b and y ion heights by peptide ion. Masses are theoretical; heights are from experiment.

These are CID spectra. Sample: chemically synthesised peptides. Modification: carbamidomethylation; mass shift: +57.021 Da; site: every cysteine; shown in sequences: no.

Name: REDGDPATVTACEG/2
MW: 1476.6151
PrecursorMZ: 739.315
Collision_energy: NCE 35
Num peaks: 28
286.151 1 b2+
365.113 22 y3+
371.162 2 b7++
401.178 2 b3+
421.686 1 b8++
436.150 9 y4+
458.199 2 b4+
471.220 1 b9++
521.744 1 b10++
537.197 58 y5+
557.262 2 b11++
573.226 35 b5+
636.266 14 y6+
637.278 14 b12++
670.279 2 b6+
701.799 38 b13++
741.316 1 b7+
808.351 1 y8+
842.364 14 b8+
905.403 24 y9+
941.432 100 b9+
1020.430 1 y10+
1042.480 21 b10+
1077.452 2 y11+
1113.517 27 b11+
1192.479 1 y12+
1273.548 6 b12+
1321.521 1 y13+

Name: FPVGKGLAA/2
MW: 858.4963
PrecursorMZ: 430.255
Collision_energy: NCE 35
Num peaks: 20
161.092 3 y2+
230.150 1 y5++
245.128 17 b2+
265.160 1 b5++
274.176 1 y3+
308.195 5 y7++
331.198 1 y4+
344.197 7 b3+
350.213 1 b7++
356.721 100 y8++
385.732 59 b8++
401.218 2 b4+
459.293 1 y5+
516.314 23 y6+
529.313 1 b5+
586.335 1 b6+
615.382 42 y7+
699.419 5 b7+
712.435 9 y8+
770.456 6 b8+

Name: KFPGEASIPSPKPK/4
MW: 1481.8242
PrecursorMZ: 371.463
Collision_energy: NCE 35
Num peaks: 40
147.113 5 y1+
157.109 3 y4+++
186.120 2 y5+++
187.115 6 b3++
215.626 4 b4++
218.471 1 y6+++
235.160 1 y4++
244.166 7 y2+
256.166 4 y7+++
276.171 12 b2+
280.147 38 b5++
285.176 12 y8+++
308.855 56 y9+++
315.666 39 b6++
327.203 96 y6++
359.182 11 b7++
372.261 1 y3+
373.223 1 b3+
383.745 23 y7++
403.228 10 y12+++
415.724 16 b8++
427.261 87 y8++
430.245 18 b4+
446.247 8 b13+++
452.250 4 y13+++
462.779 100 y9++
464.250 12 b9++
469.313 5 y4+
507.766 3 b10++
527.301 3 y10++
556.293 2 b11++
556.345 2 y5+
559.287 34 b5+
604.338 1 y12++
620.340 1 b12++
630.325 5 b6+
653.398 9 y6+
717.357 2 b7+
766.482 1 y7+
830.441 1 b8+

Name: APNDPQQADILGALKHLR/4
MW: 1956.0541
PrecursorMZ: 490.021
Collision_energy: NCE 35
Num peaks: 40
169.097 2 b2+
175.119 1 y1+
185.124 1 y4+++
213.135 2 y3++
246.498 1 y6+++
277.182 1 y4++
283.140 2 b3+
288.203 1 y2+
340.894 4 y9+++
369.243 1 y6++
379.236 11 y10+++
398.167 73 b4+
402.915 22 y11+++
425.262 6 y3+
445.602 23 y12+++
454.295 36 y8++
495.220 2 b5+
510.837 30 y9++
520.639 74 y14+++
553.357 1 y4+
557.293 1 b16+++
558.981 3 y15+++
568.351 100 y10++
594.988 2 b17+++
603.870 88 y11++
623.278 26 b6+
629.346 13 y17+++
666.441 1 y5+
667.899 97 y12++
731.928 1 y13++
737.478 1 y6+
751.337 20 b7+
766.907 1 b15++
780.454 1 y14++
794.500 1 y7+
822.374 2 b8+
837.968 1 y15++
937.401 4 b9+
1020.668 1 y9+
1050.485 1 b10+

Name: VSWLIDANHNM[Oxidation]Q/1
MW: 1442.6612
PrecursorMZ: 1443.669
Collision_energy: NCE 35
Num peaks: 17
408.155 1 y3+
486.271 1 b4+
545.214 20 y4+
599.355 2 b5+
659.257 20 y5+
714.382 2 b6+
730.294 39 y6+
785.419 2 b7+
845.321 36 y7+
899.462 4 b8+
958.405 19 y8+
1036.521 81 b9+
1071.489 19 y9+
1150.564 100 b10+
1257.568 28 y10+
1297.599 64 b11+
1344.600 24 y11+

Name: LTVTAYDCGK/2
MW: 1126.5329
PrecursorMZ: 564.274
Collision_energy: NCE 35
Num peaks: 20
204.134 1 y2+
215.139 19 b2+
314.207 2 b3+
357.150 1 y6++
364.165 10 y3+
407.674 1 y7++
415.255 17 b4+
457.208 29 y8++
479.192 20 y4+
486.292 18 b5+
507.732 3 y9++
642.255 95 y5+
649.356 5 b6+
713.292 58 y6+
764.383 5 b7+
814.340 100 y7+
913.408 83 y8+
924.413 1 b8+
981.435 1 b9+
1014.456 7 y9+

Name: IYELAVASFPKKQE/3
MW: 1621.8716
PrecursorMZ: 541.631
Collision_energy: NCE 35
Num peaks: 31
266.658 1 y4++
276.119 1 y2+
277.155 8 b2+
315.184 1 y5++
388.719 1 y6++
404.214 1 y3+
406.197 3 b3+
432.235 1 y7++
467.753 2 y8++
517.287 3 y9++
519.281 1 b4+
532.309 1 y4+
552.806 8 y10++
590.318 1 b5+
609.348 10 y11++
610.340 7 b11++
629.362 1 y5+
673.869 100 y12++
674.387 100 b12++
689.387 1 b6+
738.417 1 b13++
755.401 26 y13++
760.424 1 b7+
776.430 1 y6+
847.456 1 b8+
863.462 1 y7+
934.499 1 y8+
994.524 1 b9+
1033.568 1 y9+
1104.605 1 y10+
1347.767 1 b12+

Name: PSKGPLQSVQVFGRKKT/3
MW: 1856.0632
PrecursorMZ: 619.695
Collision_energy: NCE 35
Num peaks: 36
185.092 1 b2+
248.160 2 y2+
290.676 1 b6++
295.193 1 y5++
313.187 6 b3+
354.706 2 b7++
370.208 3 b4+
376.255 1 y3+
398.222 1 b8++
418.261 1 y7++
447.756 4 b9++
467.261 1 b5+
482.290 2 y8++
511.785 3 b10++
532.357 3 y4+
575.341 5 y10++
580.345 100 b6+
589.378 9 y5+
663.364 1 b13++
695.912 1 y12++
708.404 2 b7+
736.446 10 y6+
741.415 4 b14++
744.438 16 y13++
772.949 62 y14++
795.436 2 b8+
805.462 18 b15++
835.515 5 y7+
869.510 6 b16++
880.513 19 y16++
894.504 12 b9+
963.573 5 y8+
1022.563 4 b10+
1062.642 1 y9+
1121.631 1 b11+
1149.674 1 y10+

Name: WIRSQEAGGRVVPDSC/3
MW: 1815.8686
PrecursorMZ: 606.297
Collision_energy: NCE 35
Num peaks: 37
179.048 1 y1+
266.081 1 y2+
272.156 1 b4++
300.171 1 b2+
336.185 1 b5++
381.107 1 y3+
400.706 1 b6++
436.225 1 b7++
445.213 1 y8++
456.272 1 b3+
464.735 1 b8++
473.724 1 y9++
478.160 21 y4+
509.243 1 y10++
543.304 1 b4+
571.297 1 b10++
573.764 1 y11++
577.229 1 y5+
620.831 1 b11++
637.793 1 y12++
670.365 100 b12++
676.297 1 y6+
681.309 1 y13++
718.891 1 b13++
759.360 1 y14++
776.405 4 b14++
800.405 1 b6+
815.902 1 y15++
819.921 14 b15++
832.398 1 y7+
871.442 1 b7+
889.420 1 y8+
928.464 1 b8+
946.441 1 y9+
985.485 1 b9+
1017.478 1 y10+
1146.521 1 y11+